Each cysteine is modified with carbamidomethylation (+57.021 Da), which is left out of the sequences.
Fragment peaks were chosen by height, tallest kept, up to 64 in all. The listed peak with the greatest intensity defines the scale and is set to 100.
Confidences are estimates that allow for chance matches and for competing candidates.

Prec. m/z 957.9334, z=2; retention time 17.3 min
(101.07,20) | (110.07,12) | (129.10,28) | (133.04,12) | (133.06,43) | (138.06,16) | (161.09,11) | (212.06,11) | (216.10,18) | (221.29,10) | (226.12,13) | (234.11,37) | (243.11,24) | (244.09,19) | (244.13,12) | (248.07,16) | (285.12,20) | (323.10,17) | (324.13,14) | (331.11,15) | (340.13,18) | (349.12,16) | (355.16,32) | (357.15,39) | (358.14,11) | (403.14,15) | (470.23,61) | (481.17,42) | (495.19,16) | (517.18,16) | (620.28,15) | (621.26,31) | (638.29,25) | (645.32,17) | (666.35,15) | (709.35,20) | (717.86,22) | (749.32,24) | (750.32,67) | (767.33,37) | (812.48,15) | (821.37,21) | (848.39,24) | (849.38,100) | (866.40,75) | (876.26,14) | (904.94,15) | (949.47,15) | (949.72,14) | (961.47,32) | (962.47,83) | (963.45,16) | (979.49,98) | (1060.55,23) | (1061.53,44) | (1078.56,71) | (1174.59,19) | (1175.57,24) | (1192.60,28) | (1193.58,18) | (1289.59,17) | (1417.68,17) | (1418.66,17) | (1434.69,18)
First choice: QDSLGHEVIVNNQCSTN
Estimated probability: 99%
Modified residues: only the fixed ones
Calculated monoisotopic mass: 1913.8538 Da
Protein match: A-kinase anchor protein 4 (AKAP4, Q5JQC9)
Neutral mass: 1913.852 Da
Peptide ends: one end was not made by the enzyme
Order not shown by the fragments: Q1-D2, S3-H6, N12-Q13, C14-S15
Annotation: a(1) 101.07, immonium H 110.07, immonium C(cam) 133.04, y(1) 133.06, a(2) 216.10, y(2) 234.11, internal-NQ 243.11, b(2) 244.09, internal-CS 248.07, internal-GHE 324.13, internal-CST-18 331.11, internal-CST 349.12, internal-NNQ 357.15, internal-NQC 403.14, y(4) 481.17, b(6)-18 620.28, b(6)-17 621.26, b(6) 638.29, b(13)^2+ 717.86, b(7)-18 749.32, b(7)-17 750.32, b(7) 767.33, b(8)-18 848.39, b(8)-17 849.38, b(8) 866.40, b(9)-18 961.47, b(9)-17 962.47, b(9) 979.49, b(10)-18 1060.55, b(10)-17 1061.53, b(10) 1078.56, b(11)-18 1174.59, b(11)-17 1175.57, b(11) 1192.60, b(13)-17 1417.68, b(13) 1434.69

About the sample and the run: Taxon: Homo sapiens. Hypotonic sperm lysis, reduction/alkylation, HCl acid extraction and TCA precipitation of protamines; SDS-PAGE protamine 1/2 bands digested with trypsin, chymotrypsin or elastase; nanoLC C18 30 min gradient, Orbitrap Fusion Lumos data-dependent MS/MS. Recorded for this sample: material: sperm; extract: acid-extracted protamines, gel bands of protamine 1 and 2. The peptides result from digestion with chymotrypsin. Note that the instrument was Orbitrap Fusion Lumos.